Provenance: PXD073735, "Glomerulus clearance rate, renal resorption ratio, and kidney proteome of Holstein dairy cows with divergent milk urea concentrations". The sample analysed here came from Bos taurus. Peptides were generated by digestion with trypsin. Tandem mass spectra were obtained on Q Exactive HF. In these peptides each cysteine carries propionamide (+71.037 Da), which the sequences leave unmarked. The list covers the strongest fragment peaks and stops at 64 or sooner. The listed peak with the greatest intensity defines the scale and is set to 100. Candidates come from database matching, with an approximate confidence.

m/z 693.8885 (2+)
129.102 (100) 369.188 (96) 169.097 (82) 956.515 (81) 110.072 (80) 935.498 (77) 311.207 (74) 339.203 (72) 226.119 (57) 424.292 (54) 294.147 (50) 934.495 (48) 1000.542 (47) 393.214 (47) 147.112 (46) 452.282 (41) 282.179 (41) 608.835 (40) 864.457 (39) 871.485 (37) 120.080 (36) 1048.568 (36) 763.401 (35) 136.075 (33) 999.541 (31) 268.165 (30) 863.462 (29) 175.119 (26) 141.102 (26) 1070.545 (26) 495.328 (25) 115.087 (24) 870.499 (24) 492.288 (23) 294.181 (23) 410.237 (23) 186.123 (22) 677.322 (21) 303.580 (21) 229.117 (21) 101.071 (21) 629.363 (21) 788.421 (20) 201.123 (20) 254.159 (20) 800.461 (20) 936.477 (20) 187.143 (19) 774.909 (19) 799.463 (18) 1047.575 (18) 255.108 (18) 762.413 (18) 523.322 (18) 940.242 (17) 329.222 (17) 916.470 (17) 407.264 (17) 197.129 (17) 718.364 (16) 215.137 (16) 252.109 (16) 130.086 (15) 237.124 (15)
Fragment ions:
* 129.102 = y1-H2O
* 130.086 = y1-NH3
* 147.112 = y1
* 226.119 = int GPA
* 268.165 = b3
* 282.179 = int PAL
* 294.147 = y2
* 311.207 = a4
* 339.203 = b4
* 393.214 = y3
* 424.292 = a5
* 452.282 = b5
* 492.288 = y4
* 495.328 = a6
* 523.322 = b6
* 608.835 = y12^2+
* 763.401 = y7
* 864.457 = y8
* 871.485 = y9-CH4SO
* 935.498 = y9
* 1048.568 = y10
Best hit: LGPALATGN[Deamidated]VVVM[Oxidation]K
ID confidence: 95%
Competing matches: -
Modifications: deamidation on N9 and oxidation on M13
Elemental formula: C61H107N15O19S
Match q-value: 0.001
Protein match: Aldehyde dehydrogenase, mitochondrial (ALDH2, P20000)
Location: 199-212
Protein's organism: Bos taurus
Stretches of unproven order: L1-G2, G8-V10